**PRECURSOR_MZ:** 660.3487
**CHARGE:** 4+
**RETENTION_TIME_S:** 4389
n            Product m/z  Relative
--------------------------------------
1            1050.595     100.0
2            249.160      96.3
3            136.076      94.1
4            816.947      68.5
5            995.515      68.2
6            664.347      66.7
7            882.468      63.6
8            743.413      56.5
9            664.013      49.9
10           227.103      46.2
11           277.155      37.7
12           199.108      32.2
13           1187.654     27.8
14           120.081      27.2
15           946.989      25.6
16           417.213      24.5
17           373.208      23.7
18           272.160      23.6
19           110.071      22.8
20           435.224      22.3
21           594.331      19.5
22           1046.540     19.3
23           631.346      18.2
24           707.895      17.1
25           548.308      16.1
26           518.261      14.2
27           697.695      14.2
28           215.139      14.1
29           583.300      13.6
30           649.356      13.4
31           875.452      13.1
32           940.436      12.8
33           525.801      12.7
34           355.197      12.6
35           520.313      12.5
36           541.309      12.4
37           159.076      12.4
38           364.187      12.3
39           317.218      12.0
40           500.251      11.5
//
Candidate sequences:
#1 YLSAITPEMFANIHPDLALSHGIK | firm, 99%
Molecular formula: C121H188N30O34S; Theoretical neutral mass: 2637.3625 Da; Matched intensity: 93%; Species: Sulfurospirillum multivorans; Neutral mass: 2637.366 Da; Stretches of unproven order: Y1-L2, N12-I13, P15-L19, S20-H21, G22-K24
What each peak is:
- immonium H, 110.071
- immonium F, 120.081
- immonium Y, 136.076
- internal SA, 159.076
- internal TP, 199.108
- internal IT, 215.139
- internal PE, 227.103
- a2+, 249.160
- internal LSA, 272.160
- b2+, 277.155
- y3+, 317.218
- b3+, 364.187
- internal SAIT, 373.208
- b4-H2O+, 417.213
- b4+, 435.224
- a5+, 520.313
- y10++, 525.801
- y5+, 541.309
- b5+, 548.308
- y11++, 594.331
- b6-H2O+, 631.346
- b6+, 649.356
- y18+++, 664.013
- y18+++ 13C, 664.347
- y19+++, 697.695
- y13++, 707.895
- y14++, 743.413
- y15++, 816.947
- b8+, 875.452
- y16++, 882.468
- y17++, 946.989
- y18++, 995.515
- y10+, 1050.595
- y11+, 1187.654

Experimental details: The study covers Sulfurospirillum multivorans and Sulfurospirillum cavolei NBRC 109482. Conditions of this sample: material: cells; extract: crude extract, short SDS gel cleanup. Peptides were generated by digestion with trypsin. MS2 spectra: HCD, acquired on Orbitrap Fusion.